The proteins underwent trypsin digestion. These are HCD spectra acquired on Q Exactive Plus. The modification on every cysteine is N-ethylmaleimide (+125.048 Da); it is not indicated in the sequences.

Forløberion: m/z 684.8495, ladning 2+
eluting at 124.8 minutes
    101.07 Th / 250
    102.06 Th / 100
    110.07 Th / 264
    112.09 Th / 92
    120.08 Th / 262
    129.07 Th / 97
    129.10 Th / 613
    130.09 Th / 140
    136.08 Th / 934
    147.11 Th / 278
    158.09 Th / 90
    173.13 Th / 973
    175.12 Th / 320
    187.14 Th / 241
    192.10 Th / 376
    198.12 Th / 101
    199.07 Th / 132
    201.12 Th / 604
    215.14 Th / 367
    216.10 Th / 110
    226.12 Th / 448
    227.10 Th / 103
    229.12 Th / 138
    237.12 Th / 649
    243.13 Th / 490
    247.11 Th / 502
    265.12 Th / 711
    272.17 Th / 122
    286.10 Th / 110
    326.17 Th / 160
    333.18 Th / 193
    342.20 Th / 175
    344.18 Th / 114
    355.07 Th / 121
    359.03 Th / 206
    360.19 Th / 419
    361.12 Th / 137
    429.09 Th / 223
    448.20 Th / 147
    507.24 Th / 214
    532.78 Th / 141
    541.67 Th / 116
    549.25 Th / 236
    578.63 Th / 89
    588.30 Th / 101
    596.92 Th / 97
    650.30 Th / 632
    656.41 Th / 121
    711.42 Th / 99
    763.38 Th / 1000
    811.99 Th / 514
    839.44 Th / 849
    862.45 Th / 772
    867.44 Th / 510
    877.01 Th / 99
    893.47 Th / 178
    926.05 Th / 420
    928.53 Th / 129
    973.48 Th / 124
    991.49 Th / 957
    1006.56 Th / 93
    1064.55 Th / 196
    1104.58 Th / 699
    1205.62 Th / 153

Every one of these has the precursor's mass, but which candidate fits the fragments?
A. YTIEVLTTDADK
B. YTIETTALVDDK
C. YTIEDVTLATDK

YTIEVLTTDADK (A). The matched b and y ions number 12 for A, 8 for B and 7 for C.

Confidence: 99%
Peak identities:
imm. E: 102.06
y1-H2O: 129.10
y1-NH3: 130.09
imm. Y: 136.08
y1: 147.11
internal TI-CO: 187.14
internal EV-CO: 201.12
internal TI: 215.14
internal EV: 229.12
a2: 237.12
internal IE: 243.13
b2-H2O: 247.11
b2: 265.12
internal TIE-H2O: 326.17
y3: 333.18
internal IEV: 342.20
internal TIE: 344.18
b3-H2O: 360.19
y4: 448.20
b4: 507.24
y5: 549.25
b5-H2O: 588.30
y6: 650.30
y7: 763.38
y8: 862.45
y9-H2O: 973.48
y9: 991.49
y10: 1104.58
y11: 1205.62